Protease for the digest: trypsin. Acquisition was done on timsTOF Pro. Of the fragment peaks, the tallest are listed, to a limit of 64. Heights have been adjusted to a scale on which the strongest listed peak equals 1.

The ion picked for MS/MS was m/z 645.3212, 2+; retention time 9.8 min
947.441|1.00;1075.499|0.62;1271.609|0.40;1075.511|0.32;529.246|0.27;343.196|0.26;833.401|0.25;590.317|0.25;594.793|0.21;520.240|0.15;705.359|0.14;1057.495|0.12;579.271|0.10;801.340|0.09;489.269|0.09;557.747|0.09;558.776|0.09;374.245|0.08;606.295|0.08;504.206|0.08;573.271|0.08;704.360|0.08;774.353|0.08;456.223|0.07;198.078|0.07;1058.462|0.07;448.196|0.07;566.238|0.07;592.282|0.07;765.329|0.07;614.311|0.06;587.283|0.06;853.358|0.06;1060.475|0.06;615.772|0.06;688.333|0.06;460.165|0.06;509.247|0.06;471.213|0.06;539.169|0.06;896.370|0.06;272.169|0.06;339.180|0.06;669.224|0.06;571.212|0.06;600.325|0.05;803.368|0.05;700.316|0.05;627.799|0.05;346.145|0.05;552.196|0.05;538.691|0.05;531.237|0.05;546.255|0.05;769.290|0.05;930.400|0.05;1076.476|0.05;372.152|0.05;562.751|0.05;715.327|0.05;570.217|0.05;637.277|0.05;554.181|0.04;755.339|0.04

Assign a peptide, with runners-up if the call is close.
TIQNENTDVQK
ID confidence: 99%

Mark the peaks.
[(374.245, "y3+ +VQK"), (489.269, "y4+ +D"), (590.317, "y5+ +T"), (704.360, "y6+ +N"), (833.401, "y7+ +E"), (947.441, "y8+ +N"), (1075.499, "y9+ +Q"), (594.793, "y10++ +I"), (343.196, "b3+ +TIQ"), (700.316, "b6+ +NEN"), (930.400, "y8-NH3+"), (1057.495, "y9-H2O+"), (1058.462, "y9-NH3+"), (529.246, "y9-H2O++"), (372.152, "int QNE"), (460.165, "int ENTD")]

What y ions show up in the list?
y3, y4, y5, y6, y7, y8, y9 and y10.

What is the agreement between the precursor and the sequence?
m/z (calc) = 645.3202; error = +1.5 ppm.

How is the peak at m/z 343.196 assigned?
m/z 343.196 is b3+: the first 3 residues (TIQ), charge 1+.